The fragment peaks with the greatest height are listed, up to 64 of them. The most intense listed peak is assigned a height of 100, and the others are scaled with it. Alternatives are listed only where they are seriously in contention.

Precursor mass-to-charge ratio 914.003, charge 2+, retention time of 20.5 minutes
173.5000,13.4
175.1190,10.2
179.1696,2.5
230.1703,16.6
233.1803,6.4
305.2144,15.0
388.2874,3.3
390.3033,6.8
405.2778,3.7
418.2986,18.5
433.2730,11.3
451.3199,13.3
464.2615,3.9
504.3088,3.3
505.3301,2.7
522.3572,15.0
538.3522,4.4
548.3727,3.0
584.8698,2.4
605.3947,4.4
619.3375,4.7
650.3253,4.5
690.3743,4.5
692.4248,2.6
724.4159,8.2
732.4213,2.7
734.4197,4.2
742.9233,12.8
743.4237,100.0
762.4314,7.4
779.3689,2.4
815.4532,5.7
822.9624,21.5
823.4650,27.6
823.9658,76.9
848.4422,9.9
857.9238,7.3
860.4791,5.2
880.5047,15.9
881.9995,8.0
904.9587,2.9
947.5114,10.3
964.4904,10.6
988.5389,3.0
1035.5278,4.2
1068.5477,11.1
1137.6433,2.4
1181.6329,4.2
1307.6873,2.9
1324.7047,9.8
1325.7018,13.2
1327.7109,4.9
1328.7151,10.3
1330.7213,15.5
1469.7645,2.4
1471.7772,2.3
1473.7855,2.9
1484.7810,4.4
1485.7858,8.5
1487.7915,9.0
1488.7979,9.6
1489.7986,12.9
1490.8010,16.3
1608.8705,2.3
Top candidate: [TMTpro]-QGELQQM[Oxidation]SGPK[TMTpro], 0.90
Mods: a TMTpro tag on the N-terminus, oxidation on M7 and a TMTpro tag on K11
Formula: C65[13C]14H133N17[15N]4O25S
Share of listed intensity explained: 14%
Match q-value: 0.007
Organism: Rattus norvegicus
Observed mass: 1825.991 Da
Fragment matches: 1330.7213 = y10-64; 305.2144 = whole tag; 451.3199 = y1; 433.2730 = b1; 881.9995 = parent-64(2+); 860.4791 = b5; 619.3375 = b3; 605.3947 = y3; 405.2778 = a1; 548.3727 = y2; 988.5389 = b6; 732.4213 = b4; 692.4248 = y4

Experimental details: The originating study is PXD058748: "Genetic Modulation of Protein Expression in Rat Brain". Sample species: Rattus norvegicus. Digestion enzyme: trypsin. Fragment spectra were generated by HCD and measured on Orbitrap Fusion.